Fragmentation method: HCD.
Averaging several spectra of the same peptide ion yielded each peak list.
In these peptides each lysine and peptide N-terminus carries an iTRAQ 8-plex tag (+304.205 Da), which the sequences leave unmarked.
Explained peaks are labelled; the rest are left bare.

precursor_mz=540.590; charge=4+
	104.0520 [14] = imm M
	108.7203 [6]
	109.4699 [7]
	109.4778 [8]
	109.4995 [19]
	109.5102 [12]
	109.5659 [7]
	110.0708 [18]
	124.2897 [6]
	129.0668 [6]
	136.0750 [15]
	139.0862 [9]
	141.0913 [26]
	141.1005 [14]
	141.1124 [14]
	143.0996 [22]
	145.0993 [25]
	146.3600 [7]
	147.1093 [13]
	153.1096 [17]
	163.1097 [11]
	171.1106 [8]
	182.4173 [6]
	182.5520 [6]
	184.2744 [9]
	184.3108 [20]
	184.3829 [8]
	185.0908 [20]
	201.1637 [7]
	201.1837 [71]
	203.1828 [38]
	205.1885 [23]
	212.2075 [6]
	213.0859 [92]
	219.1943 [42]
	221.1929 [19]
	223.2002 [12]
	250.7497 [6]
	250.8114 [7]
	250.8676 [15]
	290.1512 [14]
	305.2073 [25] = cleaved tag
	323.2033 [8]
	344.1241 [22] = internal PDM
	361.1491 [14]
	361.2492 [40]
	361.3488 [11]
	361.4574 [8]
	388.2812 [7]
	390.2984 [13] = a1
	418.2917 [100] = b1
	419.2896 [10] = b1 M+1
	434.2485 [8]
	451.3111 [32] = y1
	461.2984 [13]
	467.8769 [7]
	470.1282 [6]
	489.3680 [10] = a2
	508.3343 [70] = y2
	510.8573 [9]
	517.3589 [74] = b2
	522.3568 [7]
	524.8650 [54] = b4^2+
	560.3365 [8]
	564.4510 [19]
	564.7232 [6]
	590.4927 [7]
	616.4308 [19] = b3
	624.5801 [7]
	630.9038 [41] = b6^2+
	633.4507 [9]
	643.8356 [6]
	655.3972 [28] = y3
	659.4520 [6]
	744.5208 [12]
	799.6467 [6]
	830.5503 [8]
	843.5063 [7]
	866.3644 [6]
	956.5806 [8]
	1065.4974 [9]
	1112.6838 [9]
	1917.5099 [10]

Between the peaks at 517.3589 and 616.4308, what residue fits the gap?
The gap is 99.0719, which matches valine (V), residue mass 99.0684.

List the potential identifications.
- LVVKPDMLFGK [0.99]

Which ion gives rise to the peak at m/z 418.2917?
The signal at m/z 418.2917 corresponds to b1, namely the first residue (L), charge 1+.

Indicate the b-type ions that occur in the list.
b1, b2, b3, b4 and b6.

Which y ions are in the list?
y1, y2 and y3.

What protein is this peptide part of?
ATP-citrate synthase alpha chain protein 1 (ACLA-1, Q9SGY2), residues 55 to 65 (other genes whose proteins hold it: 2).